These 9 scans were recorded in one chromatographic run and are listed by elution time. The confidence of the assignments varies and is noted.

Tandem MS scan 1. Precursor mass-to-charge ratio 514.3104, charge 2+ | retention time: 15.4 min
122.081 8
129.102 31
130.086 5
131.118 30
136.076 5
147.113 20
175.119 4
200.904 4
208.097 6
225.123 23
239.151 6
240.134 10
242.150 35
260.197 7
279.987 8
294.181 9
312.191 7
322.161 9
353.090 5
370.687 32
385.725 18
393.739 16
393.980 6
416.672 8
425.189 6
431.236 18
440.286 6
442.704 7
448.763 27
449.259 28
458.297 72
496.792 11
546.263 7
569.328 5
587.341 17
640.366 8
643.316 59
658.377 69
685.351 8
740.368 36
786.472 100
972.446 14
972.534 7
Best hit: LQKAEPTLK
How sure: 99%
Modifications: none | Precursor mass error: -1.1 ppm | Bonds covered: 6 of 8 | Protein's organism: Spironucleus salmonicida
Interpreted peaks: 129.102 y1-18; 130.086 y1-17; 147.113 y1; 225.123 b2-17; 242.150 b2; 260.197 y2; 294.181 int. PTL-18; 312.191 int. PTL; 393.739 y7^2; 440.286 y4-18; 448.763 y8-18^2; 449.259 y8-17^2; 458.297 y4; 569.328 y5-18; 587.341 y5; 640.366 y6-18; 658.377 y6; 786.472 y7
Apparently also in the isolation window: IQDKEAIPPDQQR, charge 3, m/z 513.27; its peaks: 175.119 y1; 431.236 y3; 546.263 y4; 643.316 y5; 685.351 b6; 740.368 y6

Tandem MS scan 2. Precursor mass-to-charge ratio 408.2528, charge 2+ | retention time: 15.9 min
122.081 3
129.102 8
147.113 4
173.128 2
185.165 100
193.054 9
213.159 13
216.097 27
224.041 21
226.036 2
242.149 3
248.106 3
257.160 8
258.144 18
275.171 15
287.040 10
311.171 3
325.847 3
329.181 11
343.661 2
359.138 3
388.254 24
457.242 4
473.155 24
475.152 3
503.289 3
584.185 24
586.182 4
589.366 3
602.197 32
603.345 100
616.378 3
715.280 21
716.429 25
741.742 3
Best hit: VISQIQK
How sure: 80%
Interpreted peaks: 129.102 y1-18; 147.113 y1; 185.165 a2; 213.159 b2; 216.097 int. SQ; 242.149 int. QI; 257.160 y2-18; 258.144 y2-17; 275.171 y2; 311.171 int. ISQ-18; 329.181 int. ISQ; 388.254 y3; 457.242 int. SQIQ; 603.345 y5; 716.429 y6

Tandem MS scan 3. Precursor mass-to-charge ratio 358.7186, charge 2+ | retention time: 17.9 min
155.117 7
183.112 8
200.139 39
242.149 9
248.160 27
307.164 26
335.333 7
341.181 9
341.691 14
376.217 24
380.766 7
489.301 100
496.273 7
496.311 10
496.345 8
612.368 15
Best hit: none found

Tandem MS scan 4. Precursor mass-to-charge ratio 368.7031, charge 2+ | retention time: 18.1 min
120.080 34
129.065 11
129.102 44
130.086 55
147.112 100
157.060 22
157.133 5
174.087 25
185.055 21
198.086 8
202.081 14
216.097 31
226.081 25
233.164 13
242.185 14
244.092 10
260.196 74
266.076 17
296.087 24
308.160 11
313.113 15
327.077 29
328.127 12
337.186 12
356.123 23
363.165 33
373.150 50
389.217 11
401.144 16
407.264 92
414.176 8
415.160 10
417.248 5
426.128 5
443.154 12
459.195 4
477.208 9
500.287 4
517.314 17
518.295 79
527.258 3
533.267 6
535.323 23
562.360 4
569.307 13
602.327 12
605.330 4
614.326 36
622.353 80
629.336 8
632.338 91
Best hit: SGGQFLK
How sure: 55%
Interpreted peaks: 120.080 imm F; 129.102 y1-18; 130.086 y1-17; 147.112 y1; 174.087 a3; 202.081 b3; 242.185 y2-18; 260.196 y2; 313.113 b4-17; 389.217 int. QFL; 407.264 y3; 459.195 b5-18; 477.208 b5; 517.314 y4-18; 518.295 y4-17; 535.323 y4; 632.338 y6-17

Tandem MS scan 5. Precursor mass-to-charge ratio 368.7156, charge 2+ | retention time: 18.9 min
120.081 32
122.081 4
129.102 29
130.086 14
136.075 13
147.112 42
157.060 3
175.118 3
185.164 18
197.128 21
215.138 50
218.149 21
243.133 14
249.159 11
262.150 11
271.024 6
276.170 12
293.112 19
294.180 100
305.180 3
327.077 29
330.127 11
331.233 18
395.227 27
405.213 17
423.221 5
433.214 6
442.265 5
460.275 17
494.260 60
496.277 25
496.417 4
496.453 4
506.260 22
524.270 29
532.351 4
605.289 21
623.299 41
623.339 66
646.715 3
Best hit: no confident match

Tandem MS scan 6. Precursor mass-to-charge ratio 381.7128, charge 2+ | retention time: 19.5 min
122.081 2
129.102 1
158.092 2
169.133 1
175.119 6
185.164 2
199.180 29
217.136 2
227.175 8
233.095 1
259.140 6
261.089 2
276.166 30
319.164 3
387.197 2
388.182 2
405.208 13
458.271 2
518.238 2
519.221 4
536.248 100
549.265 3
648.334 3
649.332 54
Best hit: LISMNGK
How sure: 35%
Next best: LIMSNGK, probability 15%
These differ by one swap of neighbours.
Interpreted peaks for the first candidate: 129.102 y1-18; 199.180 a2; 227.175 b2; 518.238 y5-18; 519.221 y5-17; 536.248 y5; 649.332 y6

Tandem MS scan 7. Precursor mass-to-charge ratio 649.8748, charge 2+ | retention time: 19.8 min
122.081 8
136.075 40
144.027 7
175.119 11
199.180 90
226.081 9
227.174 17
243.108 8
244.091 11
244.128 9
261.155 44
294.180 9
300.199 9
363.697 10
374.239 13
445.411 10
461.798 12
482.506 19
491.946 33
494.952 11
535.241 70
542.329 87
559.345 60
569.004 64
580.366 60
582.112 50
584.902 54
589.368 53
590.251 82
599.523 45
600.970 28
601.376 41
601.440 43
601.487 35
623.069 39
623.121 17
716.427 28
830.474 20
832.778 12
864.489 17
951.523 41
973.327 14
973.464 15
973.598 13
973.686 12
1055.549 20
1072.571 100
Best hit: IINQNQTLINK
How sure: 90%
Modifications: none | Precursor mass error: -0.3 ppm | Bonds covered: 5 of 10 | Protein's organism: Spironucleus salmonicida
Interpreted peaks: 199.180 a2; 227.174 b2; 244.128 y2-17; 261.155 y2; 374.239 y3; 716.427 y6; 830.474 y7; 1055.549 y9-17; 1072.571 y9

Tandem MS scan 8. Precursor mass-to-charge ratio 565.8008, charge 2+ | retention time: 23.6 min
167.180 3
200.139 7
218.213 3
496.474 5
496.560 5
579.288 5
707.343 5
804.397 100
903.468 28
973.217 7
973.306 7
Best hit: NIVPQFEQR
How sure: 98%
Modifications: none | Precursor mass error: -0.8 ppm | Bonds covered: 4 of 8 | Protein's organism: Spironucleus salmonicida
Interpreted peaks: 200.139 a2; 579.288 y4; 707.343 y5; 804.397 y6; 903.468 y7

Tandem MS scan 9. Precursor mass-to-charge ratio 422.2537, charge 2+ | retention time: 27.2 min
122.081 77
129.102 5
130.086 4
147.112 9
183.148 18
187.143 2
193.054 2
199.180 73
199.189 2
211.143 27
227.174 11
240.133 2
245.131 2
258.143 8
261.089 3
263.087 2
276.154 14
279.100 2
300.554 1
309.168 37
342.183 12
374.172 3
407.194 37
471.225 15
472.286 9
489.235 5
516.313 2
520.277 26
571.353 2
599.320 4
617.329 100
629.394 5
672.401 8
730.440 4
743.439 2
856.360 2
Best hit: LLPLMEK
How sure: 90%
Modifications: none | Precursor mass error: -0.8 ppm | Bonds covered: 5 of 6
Interpreted peaks: 129.102 y1-18; 130.086 y1-17; 147.112 y1; 183.148 int. LP-28; 199.180 a2; 211.143 int. LP; 227.174 b2; 245.131 int. LM; 258.143 y2-18; 261.089 int. ME; 276.154 y2; 309.168 y5^2; 342.183 int. PLM; 374.172 int. LME; 407.194 y3; 471.225 int. PLME; 520.277 y4; 599.320 y5-18; 617.329 y5

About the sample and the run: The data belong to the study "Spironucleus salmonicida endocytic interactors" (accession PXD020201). The sample originates from Spironucleus salmonicida. The study looks at the endocytic system of Giardia lamblia and related metamonads, including clathrin heavy chain (CHC) and light chain across lineages. For Spironucleus salmonicida, HA-tagged CHC interactors were identified by native (non-cross-linked) co-immunoprecipitation, with co-IPs from non-transgenic wild-type parasites as controls. Native anti-HA co-immunoprecipitation from wild-type and HA-CHC transgenic S. salmonicida trophozoites without cross-linking; SDS-PAGE, Instant blue staining, in-gel trypsin digestion; label-free LC-MS/MS on Orbitrap Fusion Lumos; Scaffold spectral-count filtering. The protease here was trypsin. What were the spectra measured on? Orbitrap Fusion Lumos.